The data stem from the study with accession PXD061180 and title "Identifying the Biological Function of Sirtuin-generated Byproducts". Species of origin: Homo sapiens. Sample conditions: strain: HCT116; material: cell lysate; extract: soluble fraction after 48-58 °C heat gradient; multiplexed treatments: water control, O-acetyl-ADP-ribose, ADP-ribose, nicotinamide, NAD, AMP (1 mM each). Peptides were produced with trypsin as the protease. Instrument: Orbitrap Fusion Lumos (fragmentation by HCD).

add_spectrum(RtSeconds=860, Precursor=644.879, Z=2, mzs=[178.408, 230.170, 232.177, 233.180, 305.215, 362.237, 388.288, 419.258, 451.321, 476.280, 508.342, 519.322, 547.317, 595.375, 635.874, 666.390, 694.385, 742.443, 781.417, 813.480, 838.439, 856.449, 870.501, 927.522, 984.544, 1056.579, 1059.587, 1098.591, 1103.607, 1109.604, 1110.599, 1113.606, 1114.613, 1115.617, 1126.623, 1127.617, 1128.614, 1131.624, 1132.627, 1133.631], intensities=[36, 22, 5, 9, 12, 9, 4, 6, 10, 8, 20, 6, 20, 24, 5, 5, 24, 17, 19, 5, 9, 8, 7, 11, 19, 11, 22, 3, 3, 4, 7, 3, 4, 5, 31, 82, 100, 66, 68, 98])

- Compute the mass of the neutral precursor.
  In daltons, 1287.743, from (m/z − 1.00728) × 2.

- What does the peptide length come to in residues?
  8 amino acid residues.

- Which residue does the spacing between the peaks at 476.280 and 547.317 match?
  The distance between the peaks is 71.037, which fits the residue mass of alanine (A), 71.037.

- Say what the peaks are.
  451.321 is y1 +K(+304.21); 508.342 is y2 +G; 595.375 is y3 +S; 742.443 is y4 +F; 813.480 is y5 +A; 870.501 is y6 +G; 927.522 is y7 +G; 362.237 is b1 +(+304.21)-G; 419.258 is b2 +G; 476.280 is b3 +G; 547.317 is b4 +A; 694.385 is b5 +F; 781.417 is b6 +S; 838.439 is b7 +G; 519.322 is a4; 666.390 is a5; 635.874 is parent-H2O^2+; 305.215 is cleaved tag

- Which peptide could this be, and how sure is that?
  1. (+304.21)-GGGAFSGK(+304.21) - almost certain

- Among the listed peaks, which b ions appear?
  b1, b2, b3, b4, b5, b6 and b7.